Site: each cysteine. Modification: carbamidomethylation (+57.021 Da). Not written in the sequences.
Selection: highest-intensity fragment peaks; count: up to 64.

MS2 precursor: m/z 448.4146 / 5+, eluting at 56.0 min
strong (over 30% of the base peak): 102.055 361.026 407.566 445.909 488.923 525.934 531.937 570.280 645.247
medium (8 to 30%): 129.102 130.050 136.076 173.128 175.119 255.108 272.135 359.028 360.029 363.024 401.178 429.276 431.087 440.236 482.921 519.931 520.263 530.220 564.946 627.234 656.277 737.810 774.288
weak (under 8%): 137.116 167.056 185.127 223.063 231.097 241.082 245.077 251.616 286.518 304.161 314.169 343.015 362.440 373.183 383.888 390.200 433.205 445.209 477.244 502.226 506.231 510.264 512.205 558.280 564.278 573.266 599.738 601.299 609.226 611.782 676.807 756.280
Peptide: DREEDEEDAYERRKLER (very strong)
Elemental formula: C90H144N30O37
Calculated monoisotopic mass: 2237.0309 Da
Intensity explained: 57%
Protein match: RNA-binding protein 25 (RBM25, P49756)
Residues: 432-448
Species: Homo sapiens
Order not shown by the fragments: D1-R2, Y10-E11, R12-L15
Fragment ions:
175.119	y1
304.161	y2
429.276	y6^2
286.518	y6^3
383.888	y8^3
407.566	y9^3
445.909	y10^3
488.923	y11^3
531.937	y12^3
570.280	y13^3
272.135	b2
401.178	b3
530.220	b4
645.247	b5
774.288	b6
255.108	b2-NH3
512.205	b4-H2O
627.234	b5-H2O
756.280	b6-H2O
373.183	a3
502.226	a4
245.077	internal ED
102.055	imm(E)
136.076	imm(Y)

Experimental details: In terms of species, the sample is from Homo sapiens. Sample conditions: material: prostate tissue, FFPE radical prostatectomy; extract: whole cell protein extract, FASP digest; method: super-SILAC spike-in, SAX fractionation, Q Exactive. The protease used was trypsin. The technique used to fragment the peptides was HCD.